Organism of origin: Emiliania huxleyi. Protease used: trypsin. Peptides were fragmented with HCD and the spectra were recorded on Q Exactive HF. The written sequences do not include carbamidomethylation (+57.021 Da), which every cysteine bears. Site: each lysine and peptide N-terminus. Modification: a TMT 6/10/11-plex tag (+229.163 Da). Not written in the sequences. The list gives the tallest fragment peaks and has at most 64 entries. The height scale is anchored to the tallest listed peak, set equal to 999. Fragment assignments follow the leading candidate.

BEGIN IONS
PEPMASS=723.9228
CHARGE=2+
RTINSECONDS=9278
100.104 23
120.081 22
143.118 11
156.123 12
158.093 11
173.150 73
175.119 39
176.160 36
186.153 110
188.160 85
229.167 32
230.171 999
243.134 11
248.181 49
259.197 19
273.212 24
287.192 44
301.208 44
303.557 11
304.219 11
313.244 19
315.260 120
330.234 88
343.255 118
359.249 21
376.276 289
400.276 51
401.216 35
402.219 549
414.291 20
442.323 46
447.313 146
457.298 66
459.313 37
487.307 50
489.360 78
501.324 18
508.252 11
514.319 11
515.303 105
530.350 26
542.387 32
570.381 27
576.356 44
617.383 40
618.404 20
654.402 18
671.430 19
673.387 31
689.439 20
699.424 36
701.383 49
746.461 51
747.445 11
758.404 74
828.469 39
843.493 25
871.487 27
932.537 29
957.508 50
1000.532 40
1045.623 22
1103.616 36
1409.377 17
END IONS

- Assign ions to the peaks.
  - 376.276: y1 +K
- 447.313: y2 +A
- 576.356: y3 +E
- 689.439: y4 +I
- 746.461: y5 +G
- 932.537: y6 +W
- 1045.623: y7 +I
- 287.192: b1 +G
- 402.219: b2 +D
- 515.303: b3 +I
- 701.383: b4 +W
- 758.404: b5 +G
- 871.487: b6 +I
- 1000.532: b7 +E
- 359.249: y1-NH3
- 671.430: y4-H2O
- 259.197: a1
- 487.307: a3
- 673.387: a4
- 843.493: a6
- 230.171: tag ion

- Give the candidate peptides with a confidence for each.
  GDIWGIEAK
Confidence: 99%